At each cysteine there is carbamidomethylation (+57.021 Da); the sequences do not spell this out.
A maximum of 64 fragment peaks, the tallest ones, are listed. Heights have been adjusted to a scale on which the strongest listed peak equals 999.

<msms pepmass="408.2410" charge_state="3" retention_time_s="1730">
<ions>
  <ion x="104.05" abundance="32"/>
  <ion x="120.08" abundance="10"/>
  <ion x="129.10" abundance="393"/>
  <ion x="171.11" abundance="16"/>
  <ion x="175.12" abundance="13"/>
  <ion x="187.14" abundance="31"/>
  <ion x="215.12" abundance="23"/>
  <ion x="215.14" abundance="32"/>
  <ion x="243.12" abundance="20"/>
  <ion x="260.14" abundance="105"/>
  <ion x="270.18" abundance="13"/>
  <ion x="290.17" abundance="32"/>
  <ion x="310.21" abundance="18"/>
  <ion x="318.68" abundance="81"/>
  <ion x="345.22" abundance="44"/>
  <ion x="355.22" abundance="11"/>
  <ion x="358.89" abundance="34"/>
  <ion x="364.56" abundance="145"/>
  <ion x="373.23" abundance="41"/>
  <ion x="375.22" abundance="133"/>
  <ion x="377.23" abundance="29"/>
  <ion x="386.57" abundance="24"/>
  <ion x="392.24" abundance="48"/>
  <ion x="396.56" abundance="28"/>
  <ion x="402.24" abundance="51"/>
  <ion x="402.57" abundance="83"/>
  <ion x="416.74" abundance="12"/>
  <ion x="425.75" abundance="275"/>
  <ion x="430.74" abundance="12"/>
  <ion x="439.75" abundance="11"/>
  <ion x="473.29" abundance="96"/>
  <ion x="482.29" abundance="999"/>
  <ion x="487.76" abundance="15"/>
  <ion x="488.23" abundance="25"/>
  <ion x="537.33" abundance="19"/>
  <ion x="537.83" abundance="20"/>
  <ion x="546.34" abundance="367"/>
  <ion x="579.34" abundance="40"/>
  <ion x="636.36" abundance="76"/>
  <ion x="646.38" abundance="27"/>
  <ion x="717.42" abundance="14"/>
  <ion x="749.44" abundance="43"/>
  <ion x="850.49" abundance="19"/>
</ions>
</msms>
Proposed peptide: MKLTLGPHGIR
How sure: 0.99
Not ruled out: none in contention
Elemental formula: C54H95N17O13S; Precursor mass error: -0.3 ppm; Intensity explained: 52%; Measured neutral mass: 1221.701 Da
Peaks accounted for: y_10^2+ 546.34, y_8^2+ 425.75, y_10^3+ 364.56, y_7^2+ 375.22, b_2 260.14, y_9-18^2+ 473.29, p-17^3+ 402.57, y_6^2+ 318.68, y_6 636.36, p-18^3+ 402.24, y_3 345.22, y_7 749.44, b_3 373.23, y_5 579.34, Imm-M 104.05, int LT 215.14, y_5^2+ 290.17, int LT-28 187.14, b_2-17 243.12, y_10-18^2+ isotope 537.83, y_10-18^2+ 537.33, y_8 850.49, int LG 171.11, y_1 175.12, b_8-18^2+ 430.74, y_8-18^2+ 416.74, b_8^2+ 439.75, b_3-18 355.22

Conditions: Sample details: run type: standard. Fragmentation | HCD. Source: synthetic peptides.